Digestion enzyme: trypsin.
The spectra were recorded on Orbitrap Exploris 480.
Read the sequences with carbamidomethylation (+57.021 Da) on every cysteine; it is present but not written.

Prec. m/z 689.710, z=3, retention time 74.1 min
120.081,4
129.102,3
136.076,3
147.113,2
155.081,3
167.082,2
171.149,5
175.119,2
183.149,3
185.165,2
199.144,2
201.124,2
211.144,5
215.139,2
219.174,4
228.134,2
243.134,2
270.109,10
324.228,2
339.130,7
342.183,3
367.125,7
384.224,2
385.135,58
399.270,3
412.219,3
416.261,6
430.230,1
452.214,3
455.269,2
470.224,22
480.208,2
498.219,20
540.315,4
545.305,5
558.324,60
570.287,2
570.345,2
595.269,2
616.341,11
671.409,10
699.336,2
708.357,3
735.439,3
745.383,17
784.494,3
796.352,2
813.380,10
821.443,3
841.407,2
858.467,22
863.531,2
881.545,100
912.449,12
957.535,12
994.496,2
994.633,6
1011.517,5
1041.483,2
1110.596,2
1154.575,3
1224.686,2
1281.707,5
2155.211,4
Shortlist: {"VVPLMIDENVVIEAEGIAR": "99%"}
Cleavages seen: 9 of 18; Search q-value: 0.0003; Precursor neutral mass: 2066.108 Da; Order not fixed by the main ion series: P3-N9, G16-A18
Labelled peaks:
a2: 171.149
y1: 175.119
b2: 199.144
y4: 416.261
y5: 545.305
y6: 616.341
y7: 745.383
y8: 858.467
y9: 957.535
b9-NH3: 994.496
b9: 1011.517
b10: 1110.596